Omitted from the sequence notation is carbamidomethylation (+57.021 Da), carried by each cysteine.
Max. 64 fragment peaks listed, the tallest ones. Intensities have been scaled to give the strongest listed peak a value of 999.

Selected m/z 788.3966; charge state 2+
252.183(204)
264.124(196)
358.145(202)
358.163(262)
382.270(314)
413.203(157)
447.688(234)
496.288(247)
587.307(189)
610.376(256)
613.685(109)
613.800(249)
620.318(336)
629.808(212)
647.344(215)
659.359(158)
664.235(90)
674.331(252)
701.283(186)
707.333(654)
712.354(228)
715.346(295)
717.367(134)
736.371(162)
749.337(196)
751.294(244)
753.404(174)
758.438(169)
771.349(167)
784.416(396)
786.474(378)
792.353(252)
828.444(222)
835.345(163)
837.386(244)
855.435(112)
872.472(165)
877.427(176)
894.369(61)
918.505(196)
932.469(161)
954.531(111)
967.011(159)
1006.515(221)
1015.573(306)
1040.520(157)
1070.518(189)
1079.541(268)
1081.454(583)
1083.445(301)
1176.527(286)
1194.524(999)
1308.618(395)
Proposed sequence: (+42.01)-LLILDESDEMLSR - very weak, 35%
Precursor neutral mass: 1574.779 Da
Peak assignments: 382.270: b3, 610.376: b5, 837.386: y7, 1070.518: b9, 1081.454: y9, 1176.527: y10-H2O, 1194.524: y10

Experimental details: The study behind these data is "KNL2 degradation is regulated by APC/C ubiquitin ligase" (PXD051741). The origin of the sample is Arabidopsis thaliana. Experimental condition: extract: IgG bead affinity purification, in-gel tryptic digest. Digestion enzyme: trypsin. Acquisition instrument: maXis.